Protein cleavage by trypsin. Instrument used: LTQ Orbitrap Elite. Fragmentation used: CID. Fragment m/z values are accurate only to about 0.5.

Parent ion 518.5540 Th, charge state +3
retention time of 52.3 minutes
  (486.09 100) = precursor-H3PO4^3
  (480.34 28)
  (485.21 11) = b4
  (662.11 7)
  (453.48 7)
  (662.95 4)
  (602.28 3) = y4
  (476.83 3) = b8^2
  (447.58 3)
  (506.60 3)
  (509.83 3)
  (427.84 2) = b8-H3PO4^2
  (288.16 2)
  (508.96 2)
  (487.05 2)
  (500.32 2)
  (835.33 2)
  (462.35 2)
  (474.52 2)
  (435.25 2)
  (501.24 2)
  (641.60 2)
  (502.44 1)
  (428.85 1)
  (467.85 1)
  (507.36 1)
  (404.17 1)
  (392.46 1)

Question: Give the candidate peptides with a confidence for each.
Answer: IRQSDS[Phospho]NAS[Phospho]FLR
Reliability: probable, 85%
Alternative assignments: IRQS[Phospho]DSNAS[Phospho]FLR, unlikely, 15%
The fragments leave the site open.